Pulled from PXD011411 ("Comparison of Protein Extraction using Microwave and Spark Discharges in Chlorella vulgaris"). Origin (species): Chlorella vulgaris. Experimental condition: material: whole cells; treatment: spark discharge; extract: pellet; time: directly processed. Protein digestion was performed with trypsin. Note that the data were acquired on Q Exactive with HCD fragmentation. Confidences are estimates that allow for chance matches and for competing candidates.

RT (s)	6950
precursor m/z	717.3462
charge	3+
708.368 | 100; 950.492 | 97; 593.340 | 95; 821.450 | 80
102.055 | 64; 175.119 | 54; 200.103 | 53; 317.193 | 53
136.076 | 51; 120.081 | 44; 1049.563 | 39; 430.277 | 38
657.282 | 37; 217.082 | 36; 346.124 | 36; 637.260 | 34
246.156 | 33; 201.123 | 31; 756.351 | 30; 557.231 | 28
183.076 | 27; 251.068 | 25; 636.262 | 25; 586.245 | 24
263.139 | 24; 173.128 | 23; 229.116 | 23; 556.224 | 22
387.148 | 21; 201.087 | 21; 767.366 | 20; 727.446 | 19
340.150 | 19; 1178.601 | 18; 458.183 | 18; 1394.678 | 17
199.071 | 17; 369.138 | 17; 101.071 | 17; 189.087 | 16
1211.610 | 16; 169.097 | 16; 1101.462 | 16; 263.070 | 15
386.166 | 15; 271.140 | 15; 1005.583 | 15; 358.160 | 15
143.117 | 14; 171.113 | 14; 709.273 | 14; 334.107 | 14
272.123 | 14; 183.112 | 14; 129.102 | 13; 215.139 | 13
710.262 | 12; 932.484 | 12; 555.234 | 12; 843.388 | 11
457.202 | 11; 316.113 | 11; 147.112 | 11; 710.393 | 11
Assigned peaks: y1 +R at 175.12; y2 +A at 246.16; y3 +A at 317.19; y4 +L at 430.28; y5 +Y at 593.34; y6 +D at 708.37; y7 +L at 821.45; y8 +E at 950.49; y9 +V at 1049.56; y10 +E at 1178.60; y12 +SE at 1394.68; b2 +AQ at 200.10; b3 +A at 271.14; b4 +D at 386.17; b5 +A at 457.20; b6 +E at 586.25; b7 +A at 657.28; b8 +V at 756.35; b9 +S at 843.39; b11 +EE at 1101.46; y8-18 at 932.48; b2-17 at 183.08; b4-17 at 369.14; AV-28 internal at 143.12; AV internal at 171.11; SE-28 internal at 189.09; SE-18 internal at 199.07; AE internal at 201.09; EV-28 internal at 201.12; SE internal at 217.08; EV internal at 229.12; AEA internal at 272.12; DAE internal at 316.11; EEV-18 internal at 340.15; SEE internal at 346.12; EEV internal at 358.16; ADAE internal at 387.15; immonium Q at 101.07; immonium E at 102.06; immonium Y at 136.08
Proposed peptides: {"AQADAEAVSEEVELDYLAAR": "99%"}
Modifications: none | Chemical formula: C91H144N24O36 | Theoretical neutral mass: 2149.0175 Da | Protein: Limiting CO2-inducible protein B/C beta carbonyic anhydrase domain-containing protein (D9Q98_008916, A0A9D4TGV7) | Residues: 128-147 | Order taken from the database: A1-Q2